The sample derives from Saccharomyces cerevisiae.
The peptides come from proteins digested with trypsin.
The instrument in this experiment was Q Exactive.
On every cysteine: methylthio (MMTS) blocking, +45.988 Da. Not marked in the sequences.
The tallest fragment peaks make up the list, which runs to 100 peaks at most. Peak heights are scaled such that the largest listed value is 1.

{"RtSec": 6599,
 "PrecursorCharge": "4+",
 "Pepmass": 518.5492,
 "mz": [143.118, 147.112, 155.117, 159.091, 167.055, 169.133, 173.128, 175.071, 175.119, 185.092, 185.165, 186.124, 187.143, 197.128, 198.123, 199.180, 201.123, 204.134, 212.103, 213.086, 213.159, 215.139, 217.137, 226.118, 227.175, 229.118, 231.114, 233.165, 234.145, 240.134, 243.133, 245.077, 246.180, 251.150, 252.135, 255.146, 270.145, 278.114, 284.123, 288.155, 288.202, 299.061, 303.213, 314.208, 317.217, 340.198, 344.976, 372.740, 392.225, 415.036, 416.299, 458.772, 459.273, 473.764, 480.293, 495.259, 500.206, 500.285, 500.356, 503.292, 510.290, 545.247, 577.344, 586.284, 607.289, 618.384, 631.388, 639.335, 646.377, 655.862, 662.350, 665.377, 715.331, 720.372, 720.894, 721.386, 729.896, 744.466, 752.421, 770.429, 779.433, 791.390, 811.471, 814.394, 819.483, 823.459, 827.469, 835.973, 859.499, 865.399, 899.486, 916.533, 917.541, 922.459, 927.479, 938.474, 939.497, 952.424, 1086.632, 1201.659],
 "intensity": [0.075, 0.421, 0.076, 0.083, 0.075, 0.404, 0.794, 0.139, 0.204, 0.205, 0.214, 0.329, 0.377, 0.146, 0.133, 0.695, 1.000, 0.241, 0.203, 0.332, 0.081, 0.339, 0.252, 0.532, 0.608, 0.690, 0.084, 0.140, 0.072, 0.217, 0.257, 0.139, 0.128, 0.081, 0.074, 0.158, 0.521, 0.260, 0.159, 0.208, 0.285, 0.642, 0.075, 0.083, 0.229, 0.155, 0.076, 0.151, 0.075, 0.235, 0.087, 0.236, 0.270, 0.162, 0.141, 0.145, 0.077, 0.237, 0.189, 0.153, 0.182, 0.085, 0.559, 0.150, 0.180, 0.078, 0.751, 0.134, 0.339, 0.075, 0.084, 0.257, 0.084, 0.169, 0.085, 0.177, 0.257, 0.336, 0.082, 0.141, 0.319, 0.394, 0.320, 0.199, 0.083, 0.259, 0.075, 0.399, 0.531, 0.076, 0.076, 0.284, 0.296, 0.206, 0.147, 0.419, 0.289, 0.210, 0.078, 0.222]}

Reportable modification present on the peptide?
No modification to report.

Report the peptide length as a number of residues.
The peptide is 18 residues long.

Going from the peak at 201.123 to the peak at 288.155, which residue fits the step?
The interval measures 87.032 and matches serine (S), residue mass 87.032.

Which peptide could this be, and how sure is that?
- LSSLLVEKDNLDINTLRK, probability 0.99

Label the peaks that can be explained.
147.112 y1, 173.128 a2, 201.123 b2, 270.145 b3-H2O, 288.155 b3, 303.213 y2, 314.208 internal SLL, 372.740 y6++, 416.299 y3, 631.388 y5, 665.377 y11++, 720.894 b13++, 721.386 y12-NH3++, 729.896 y12++, 744.466 y6, 770.429 y13-H2O++, 779.433 y13++, 827.469 y14-NH3++, 835.973 y14++, 859.499 y7, 1086.632 y9, 1201.659 y10

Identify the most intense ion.
m/z 201.123 = b2; the first 2 residues (LS), charge 1+.

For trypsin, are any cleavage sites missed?
2 skipped, after K8 and R17.

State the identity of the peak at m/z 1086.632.
m/z 1086.632, ion y9, the last 9 residues (NLDINTLRK), charge 1+.

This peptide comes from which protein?
Nucleoporin NUP133 (NUP133, P36161), residues 929 to 946.